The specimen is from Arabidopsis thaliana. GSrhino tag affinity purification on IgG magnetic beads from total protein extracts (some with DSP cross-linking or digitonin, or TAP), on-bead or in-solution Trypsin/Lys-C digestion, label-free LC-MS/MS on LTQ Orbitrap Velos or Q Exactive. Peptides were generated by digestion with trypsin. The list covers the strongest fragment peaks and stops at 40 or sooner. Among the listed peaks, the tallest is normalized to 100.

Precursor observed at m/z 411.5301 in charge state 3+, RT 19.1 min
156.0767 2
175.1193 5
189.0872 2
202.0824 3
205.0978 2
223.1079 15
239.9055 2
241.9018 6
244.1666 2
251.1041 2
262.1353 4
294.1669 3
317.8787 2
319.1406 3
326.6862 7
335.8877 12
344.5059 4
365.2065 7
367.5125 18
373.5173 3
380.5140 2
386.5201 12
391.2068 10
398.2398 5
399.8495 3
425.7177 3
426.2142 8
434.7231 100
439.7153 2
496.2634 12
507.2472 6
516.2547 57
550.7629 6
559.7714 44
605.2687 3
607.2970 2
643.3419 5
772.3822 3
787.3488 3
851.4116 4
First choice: GGSYSERPHSR
Posterior probability: 0.99
Precursor mass error: -0.8 ppm
Backbone bonds with an ion: 7 of 10
Residues whose order the peaks leave open: P8-S10
Assignments:
434.72  y7++
516.25  y8++
559.77  y9++
223.11  internal SY-CO
496.26  y4
391.21  y6++
426.21  y7-NH3++
326.69  y5++
507.25  y8-H2O++
550.76  y9-H2O++
175.12  y1
851.41  y7-NH3
344.51  y8+++
202.08  b3
373.52  y9+++
425.72  y7-H2O++
251.10  internal SY